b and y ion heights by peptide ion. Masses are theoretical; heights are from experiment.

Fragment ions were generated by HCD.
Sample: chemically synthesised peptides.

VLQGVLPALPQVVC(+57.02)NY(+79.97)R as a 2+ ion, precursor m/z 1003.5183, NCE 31
175.119	20	y1+
213.160	70	b2+
341.218	60	b3+
398.240	220	b4+
497.308	210	b5+
558.239	20	y8++
610.392	80	b6+
692.222	30	y4+
698.826	90	y11++
755.368	90	y12++
778.482	20	b8+
791.291	70	y5+
890.359	30	y6+
891.566	20	b9+
1115.470	629	y8+
1228.554	80	y9+
1396.644	999	y11+
1509.728	150	y12+
1665.818	40	y14+

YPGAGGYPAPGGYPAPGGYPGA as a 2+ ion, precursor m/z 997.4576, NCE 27
244.129	999	y3+
261.123	10	b2+
407.193	60	y4+
446.203	20	b5+
503.225	50	b6+
618.288	460	y7+
666.288	90	b7+
689.325	20	y8+
763.341	30	b8+
786.378	190	y9+
834.378	190	b9+
931.431	20	b10+
949.441	20	y10+
988.452	60	b11+
1045.474	70	b12+
1160.537	90	y13+
1208.537	290	b13+
1305.590	20	b14+
1328.627	30	y15+
1376.627	280	b15+
1587.723	30	b18+
1750.786	130	b19+

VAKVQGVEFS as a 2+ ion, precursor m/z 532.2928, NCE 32
106.050	500	y1+
171.113	180	b2+
253.118	909	y2+
299.208	150	b3+
398.276	350	b4+
526.335	200	b5+
583.356	300	b6+
682.425	430	b7+
811.467	999	b8+
893.473	340	y8+
964.510	200	y9+

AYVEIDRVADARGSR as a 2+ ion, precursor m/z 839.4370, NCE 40
175.119	240	y1+
235.108	999	b2+
262.151	60	y2+
319.172	210	y3+
334.176	370	b3+
416.225	230	y8++
463.219	270	b4+
473.753	30	b8++
475.274	20	y4+
494.276	240	y9++
546.311	430	y5+
602.304	30	b11++
608.331	40	y11++
680.354	80	b12++
691.330	20	b6+
708.865	50	b13++
732.375	30	y7+
752.381	250	b14++
803.918	20	y14++
847.431	140	b7+
946.499	40	b8+
1017.536	50	b9+
1132.563	789	b10+
1203.600	40	b11+
1503.755	20	b14+

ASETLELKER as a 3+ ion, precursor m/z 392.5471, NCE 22
159.076	170	b2+
175.119	30	y1+
273.174	60	y4++
304.162	30	y2+
337.695	20	y5++
394.237	100	y6++
432.257	50	y3+
444.761	370	y7++
509.282	729	y8++
545.341	80	y4+
552.798	999	y9++
674.383	80	y5+
787.467	40	y6+
888.515	30	y7+

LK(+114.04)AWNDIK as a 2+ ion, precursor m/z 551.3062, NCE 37
147.113	809	y1+
260.197	659	y2+
356.229	140	b2+
375.224	150	y3+
427.266	150	b3+
489.267	280	y4+
494.764	80	y7++
613.346	60	b4+
675.346	350	y5+
727.389	40	b5+
746.383	999	y6+
842.416	130	b6+
988.521	170	y7+

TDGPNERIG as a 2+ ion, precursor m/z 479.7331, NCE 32
189.123	30	y2+
217.082	330	b2+
274.103	70	b3+
343.185	330	y6++
345.224	170	y3+
371.696	110	y7++
474.267	150	y4+
588.310	480	y5+
685.363	370	y6+
742.384	999	y7+
857.411	170	y8+

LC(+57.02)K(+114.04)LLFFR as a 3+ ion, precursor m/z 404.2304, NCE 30
175.119	200	y1+
235.132	40	y3++
258.634	20	b3++
274.122	120	b2+
315.176	20	b4++
322.187	310	y2+
469.256	999	y3+
516.260	120	b3+
549.300	20	y7++
582.340	490	y4+
629.344	90	b4+
695.424	170	y5+
742.428	10	b5+